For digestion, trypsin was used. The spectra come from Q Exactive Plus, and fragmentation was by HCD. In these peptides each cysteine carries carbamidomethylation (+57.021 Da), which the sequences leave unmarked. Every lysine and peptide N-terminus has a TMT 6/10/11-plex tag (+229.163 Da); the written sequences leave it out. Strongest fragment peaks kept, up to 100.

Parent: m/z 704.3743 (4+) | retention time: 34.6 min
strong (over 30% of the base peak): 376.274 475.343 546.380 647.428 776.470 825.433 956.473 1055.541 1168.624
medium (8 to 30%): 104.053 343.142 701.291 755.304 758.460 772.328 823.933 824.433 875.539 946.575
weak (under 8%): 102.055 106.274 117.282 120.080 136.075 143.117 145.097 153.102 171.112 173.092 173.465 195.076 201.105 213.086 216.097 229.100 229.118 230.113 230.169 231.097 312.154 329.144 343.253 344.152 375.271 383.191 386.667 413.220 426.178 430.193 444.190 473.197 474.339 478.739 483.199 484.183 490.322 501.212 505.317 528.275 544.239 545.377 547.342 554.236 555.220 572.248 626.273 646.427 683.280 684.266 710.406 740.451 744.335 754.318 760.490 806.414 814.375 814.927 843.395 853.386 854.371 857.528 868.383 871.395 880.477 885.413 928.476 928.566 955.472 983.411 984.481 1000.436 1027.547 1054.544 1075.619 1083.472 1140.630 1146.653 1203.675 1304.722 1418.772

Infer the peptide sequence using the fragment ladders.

Since the precursor at m/z 704.3743 has charge 4+, its neutral mass is 2813.468 Da.

y fragments, read from the C-terminus, starting with one water and one proton (19.018):
y1 376.274: +357.256 = K(+229.16)
y2 475.343: +99.069 = V
y3 546.380: +71.037 = A
y4 647.428: +101.048 = T
y5 776.470: +129.042 = E
y6 875.539: +99.069 = V
y7 946.575: +71.036 = A
y8 1075.619: +129.044 = E
y9 1146.653: +71.034 = A
y10 1203.675: +57.022 = G
y11 1304.722: +101.047 = T
y12 1418.772: +114.050 = N
Subtracting the last y ion from MH+: 1395.70 = a gap, not read here

The b ions, taken from the N-terminus, build up from a proton (1.007):
b1 343.253: +342.246 = L/I with the terminal +229.16
b2 490.322: +147.069 = F
b3 547.342: +57.020 = G
b4 710.406: +163.064 = Y
b5 825.433: +115.027 = D
b6 956.473: +131.040 = M
b7 1055.541: +99.068 = V
b8 1168.624: +113.083 = L/I

b 1168.624 plus y 1418.772 differs from the neutral mass plus two protons by 228.09 = a gap that may be M + P, or N + N (this step gives no order)

So far the sequence reads LFGYDMVL<gap 228.09>NTGAEAVETAVK, with masses in place of the unread parts. L stands for leucine or isoleucine, which have the same mass.

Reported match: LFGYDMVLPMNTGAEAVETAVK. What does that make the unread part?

228.09 = PM (calculated 228.093)
Peptide mass: 2813.475 Da (calculated).

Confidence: firm
Peak labels:
| m/z | ion |
|---|---|
| 102.055 | Imm-E |
| 104.053 | Imm-M |
| 120.080 | Imm-F |
| 136.075 | Imm-Y |
| 143.117 | internal AV-CO |
| 145.097 | internal TA-CO |
| 171.112 | internal AV |
| 173.092 | internal TA |
| 201.105 | internal PM-CO |
| 213.086 | internal ET-H2O |
| 216.097 | internal NT |
| 229.100 | internal PM |
| 229.118 | internal VE |
| 230.113 | internal TGA |
| 230.169 | tag ion |
| 231.097 | internal ET |
| 329.144 | internal GAEA |
| 343.142 | internal PMN |
| 343.253 | b1 |
| 376.274 | y1 |
| 444.190 | internal PMNT |
| 475.343 | y2 |
| 490.322 | b2 |
| 501.212 | internal PMNTG |
| 546.380 | y3 |
| 547.342 | b3 |
| 572.248 | internal PMNTGA |
| 647.428 | y4 |
| 710.406 | b4 |
| 758.460 | y5-H2O |
| 776.470 | y5 |
| 814.927 | y14-H2O++ |
| 823.933 | y14++ |
| 824.433 | y14++ iso1 |
| 825.433 | b5 |
| 857.528 | y6-H2O |
| 875.539 | y6 |
| 880.477 | y15++ |
| 928.476 | a6 |
| 928.566 | y7-H2O |
| 946.575 | y7 |
| 956.473 | b6 |
| 1027.547 | a7 |
| 1055.541 | b7 |
| 1075.619 | y8 |
| 1140.630 | a8 |
| 1146.653 | y9 |
| 1168.624 | b8 |
| 1203.675 | y10 |
| 1304.722 | y11 |
| 1418.772 | y12 |